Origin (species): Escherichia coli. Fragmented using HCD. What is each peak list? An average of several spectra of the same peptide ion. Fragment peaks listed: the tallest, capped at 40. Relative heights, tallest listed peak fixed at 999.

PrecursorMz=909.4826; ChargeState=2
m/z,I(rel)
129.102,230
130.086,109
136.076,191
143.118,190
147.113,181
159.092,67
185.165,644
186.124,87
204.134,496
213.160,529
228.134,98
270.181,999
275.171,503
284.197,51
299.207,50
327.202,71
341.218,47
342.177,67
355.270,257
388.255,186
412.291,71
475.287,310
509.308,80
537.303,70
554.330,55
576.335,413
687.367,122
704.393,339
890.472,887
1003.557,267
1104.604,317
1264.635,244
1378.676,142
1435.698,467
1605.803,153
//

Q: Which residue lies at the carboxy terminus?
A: Lysine [K].

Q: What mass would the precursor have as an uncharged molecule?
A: M = (m/z − 1.00728) × 2 = 1816.951 Da.

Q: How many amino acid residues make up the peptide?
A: 17 residues long.

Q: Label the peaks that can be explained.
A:
m/z 147.113: y1 +K
m/z 204.134: y2 +G
m/z 275.171: y3 +A
m/z 388.255: y4 +L
m/z 475.287: y5 +S
m/z 576.335: y6 +T
m/z 704.393: y7 +Q
m/z 890.472: y8 +W
m/z 1003.557: y9 +I
m/z 1104.604: y10 +T
m/z 1264.635: y11 +C[Carbamidomethyl]
m/z 1378.676: y12 +N
m/z 1435.698: y13 +G
m/z 1605.803: y15 +GL
m/z 213.160: b2 +VL
m/z 270.181: b3 +G
m/z 554.330: b6 +LGN
m/z 129.102: y1-H2O
m/z 130.086: y1-NH3
m/z 186.124: y2-H2O
m/z 687.367: y7-NH3
m/z 537.303: b6-NH3
m/z 185.165: a2
m/z 228.134: int. GLG
m/z 284.197: int. LGL
m/z 341.218: int. LGLG
m/z 342.177: int. GLGN
m/z 159.092: imm(W)

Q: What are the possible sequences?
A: VLGLGNC[Carbamidomethyl]TIWQTSLAGK
Confidence: almost certain

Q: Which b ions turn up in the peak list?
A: b2, b3 and b6.

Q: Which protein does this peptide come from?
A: Uncharacterized isomerase YddE (yddE, P37757), residues 86 to 102.

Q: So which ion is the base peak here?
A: Ion: b3. m/z: 270.181. Corresponds to the first 3 residues (VLG), charge 1+.

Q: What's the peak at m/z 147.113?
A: m/z 147.113 is labelled y1, which refers to the last residue (K), charge 1+.